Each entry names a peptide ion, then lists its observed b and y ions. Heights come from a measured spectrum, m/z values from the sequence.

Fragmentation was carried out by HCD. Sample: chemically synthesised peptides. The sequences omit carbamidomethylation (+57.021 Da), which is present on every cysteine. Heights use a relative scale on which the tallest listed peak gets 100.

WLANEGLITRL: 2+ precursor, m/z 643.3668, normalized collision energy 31
#1 [1154.632,2] b10
#2 [1099.647,21] y10
#3 [986.563,100] y9
#4 [915.526,34] y8
#5 [897.483,1] b8
#6 [801.483,13] y7
#7 [672.440,32] y6
#8 [615.419,3] y5
#9 [502.335,12] y4
#10 [485.251,2] b4
#11 [389.251,7] y3
#12 [371.208,6] b3
#13 [300.171,20] b2
#14 [288.203,2] y2

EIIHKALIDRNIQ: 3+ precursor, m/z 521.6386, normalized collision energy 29
#1 [1070.632,18] y9
#2 [942.537,25] y8
#3 [871.500,18] y7
#4 [805.493,9] b7
#5 [758.416,54] y6
#6 [717.433,6] y12^2+
#7 [708.920,53] b12^2+
#8 [692.409,11] b6
#9 [660.891,98] y11^2+
#10 [652.378,100] b11^2+
#11 [645.331,81] y5
#12 [621.372,10] b5
#13 [604.349,91] y10^2+
#14 [595.356,11] b10^2+
#15 [535.819,34] y9^2+
#16 [530.305,19] y4
#17 [493.277,10] b4
#18 [459.792,3] b8^2+
#19 [436.253,2] y7^2+
#20 [403.250,12] b7^2+
#21 [379.711,4] y6^2+
#22 [374.203,1] y3
#23 [356.218,2] b3
#24 [346.708,4] b6^2+
#25 [260.160,4] y2
#26 [243.134,81] b2
#27 [147.076,46] y1

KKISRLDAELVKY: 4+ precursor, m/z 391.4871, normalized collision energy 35
#1 [1041.605,1] b9
#2 [912.562,1] b8
#3 [841.525,1] b7
#4 [651.371,1] y5
#5 [627.382,1] b11^2+
#6 [613.414,1] b5
#7 [597.330,1] y10^2+
#8 [577.848,2] b10^2+
#9 [522.329,7] y4
#10 [521.306,20] b9^2+
#11 [456.785,24] b8^2+
#12 [421.266,18] b7^2+
#13 [409.245,17] y3
#14 [370.281,1] b3
#15 [363.753,1] b6^2+
#16 [347.873,1] b9^3+
#17 [310.176,36] y2
#18 [307.211,1] b5^2+
#19 [304.859,1] b8^3+
#20 [281.180,3] b7^3+
#21 [261.668,3] y4^2+
#22 [257.197,2] b2
#23 [205.143,1] b5^3+
#24 [205.126,2] y3^2+
#25 [182.081,6] y1
#26 [129.102,100] b2^2+

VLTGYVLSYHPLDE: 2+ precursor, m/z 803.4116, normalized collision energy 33
#1 [1506.747,3] y13
#2 [1393.663,41] y12
#3 [1292.616,25] y11
#4 [1235.594,12] y10
#5 [1133.599,1] b10
#6 [1072.531,41] y9
#7 [973.463,61] y8
#8 [860.378,48] y7
#9 [773.346,14] y6
#10 [633.361,8] b6
#11 [610.283,42] y5
#12 [534.292,23] b5
#13 [487.235,1] y8^2+
#14 [473.224,86] y4
#15 [376.171,5] y3
#16 [371.229,9] b4
#17 [314.207,17] b3
#18 [263.087,10] y2
#19 [213.160,100] b2
#20 [148.060,6] y1

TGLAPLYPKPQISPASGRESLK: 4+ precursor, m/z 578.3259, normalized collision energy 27
#1 [944.516,4] y9
#2 [879.481,4] y16^2+
#3 [797.949,14] y15^2+
#4 [718.076,2] y20^3+
#5 [685.375,4] y13^2+
#6 [680.381,22] y19^3+
#7 [656.702,100] y18^3+
#8 [624.351,5] y17^3+
#9 [586.656,4] y16^3+
#10 [532.302,2] y15^3+
#11 [472.762,3] y9^2+
#12 [343.198,10] b4
#13 [272.160,24] b3
#14 [159.076,6] b2
#15 [147.113,3] y1

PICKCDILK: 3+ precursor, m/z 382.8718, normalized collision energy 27
#1 [936.464,10] y7
#2 [887.411,12] b7
#3 [776.433,18] y6
#4 [774.327,14] b6
#5 [648.339,25] y5
#6 [525.278,59] y8^2+
#7 [500.751,4] b8^2+
#8 [499.270,6] b4
#9 [488.308,16] y4
#10 [468.736,100] y7^2+
#11 [444.209,23] b7^2+
#12 [388.720,6] y6^2+
#13 [387.667,38] b6^2+
#14 [373.281,16] y3
#15 [371.175,8] b3
#16 [330.154,7] b5^2+
#17 [324.673,5] y5^2+
#18 [260.197,26] y2
#19 [211.144,19] b2
#20 [147.113,54] y1

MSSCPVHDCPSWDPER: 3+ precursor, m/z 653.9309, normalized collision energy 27
#1 [1161.463,5] y9
#2 [1074.380,3] b9
#3 [1046.436,6] y8
#4 [914.872,100] y15^2+
#5 [886.405,15] y7
#6 [871.357,74] y14^2+
#7 [827.840,20] y13^2+
#8 [789.353,6] y6
#9 [747.825,69] y12^2+
#10 [702.321,6] y5
#11 [649.765,12] y10^2+
#12 [581.235,5] y9^2+
#13 [516.241,14] y4
#14 [443.706,5] y7^2+
#15 [401.214,49] y3
#16 [219.080,16] b2
#17 [175.119,5] y1

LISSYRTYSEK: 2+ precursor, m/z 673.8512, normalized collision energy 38
#1 [1233.611,12] y10
#2 [1200.589,6] b10
#3 [1120.527,100] y9
#4 [1071.547,4] b9
#5 [1033.495,14] y8
#6 [984.515,2] b8
#7 [821.452,2] b7
#8 [783.400,3] y6
#9 [720.404,3] b6
#10 [627.298,3] y5
#11 [617.309,9] y10^2+
#12 [560.767,9] y9^2+
#13 [526.251,4] y4
#14 [517.251,1] y8^2+
#15 [363.187,8] y3
#16 [314.207,1] b3
#17 [276.155,4] y2
#18 [227.175,15] b2
#19 [147.113,18] y1

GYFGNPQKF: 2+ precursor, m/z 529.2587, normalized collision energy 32
#1 [837.425,96] y7
#2 [690.357,82] y6
#3 [633.336,16] y5
#4 [519.293,100] y4
#5 [422.240,6] y3
#6 [368.160,7] b3
#7 [294.181,66] y2
#8 [221.092,50] b2
#9 [166.086,46] y1

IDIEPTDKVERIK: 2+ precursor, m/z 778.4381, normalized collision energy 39
#1 [1442.785,3] y12
#2 [1327.758,3] y11
#3 [1214.674,12] y10
#4 [1085.631,100] y9
#5 [988.579,18] y8
#6 [887.531,17] y7
#7 [772.504,47] y6
#8 [721.896,5] y12^2+
#9 [664.383,2] y11^2+
#10 [648.843,2] b11^2+
#11 [644.409,27] y5
#12 [607.841,3] y10^2+
#13 [545.341,14] y4
#14 [543.319,45] y9^2+
#15 [494.793,10] y8^2+
#16 [471.245,3] b4
#17 [444.269,3] y7^2+
#18 [416.298,16] y3
#19 [386.756,5] y6^2+
#20 [342.202,15] b3
#21 [260.197,3] y2
#22 [229.118,60] b2
#23 [147.113,6] y1

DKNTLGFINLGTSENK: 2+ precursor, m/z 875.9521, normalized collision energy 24
#1 [1604.792,2] b15
#2 [1507.775,23] y14
#3 [1490.749,10] b14
#4 [1393.732,19] y13
#5 [1361.706,2] b13
#6 [1292.684,28] y12
#7 [1274.674,4] b12
#8 [1179.600,100] y11
#9 [1173.626,3] b11
#10 [1122.579,19] y10
#11 [1116.605,10] b10
#12 [1003.521,6] b9
#13 [975.511,32] y9
#14 [889.478,21] b8
#15 [862.427,46] y8
#16 [818.439,29] y15^2+
#17 [802.899,2] b15^2+
#18 [776.394,16] b7
#19 [754.391,4] y14^2+
#20 [748.384,17] y7
#21 [745.878,2] b14^2+
#22 [646.846,2] y12^2+
#23 [635.299,34] y6
#24 [629.325,9] b6
#25 [578.278,6] y5
#26 [572.304,39] b5
#27 [477.230,15] y4
#28 [459.220,17] b4
#29 [390.198,3] y3
#30 [358.172,15] b3
#31 [261.156,21] y2
#32 [244.129,24] b2
#33 [147.113,7] y1

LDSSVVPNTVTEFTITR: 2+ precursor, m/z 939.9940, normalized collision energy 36
#1 [1476.806,2] y13
#2 [1377.737,13] y12
#3 [1278.669,100] y11
#4 [1181.616,6] y10
#5 [1067.573,6] y9
#6 [966.525,6] y8
#7 [867.457,13] y7
#8 [766.409,4] y6
#9 [639.838,1] y11^2+
#10 [637.367,12] y5
#11 [490.298,4] y4
#12 [403.182,4] b4
#13 [389.251,3] y3
#14 [316.150,7] b3
#15 [276.167,5] y2
#16 [229.118,20] b2
#17 [175.119,9] y1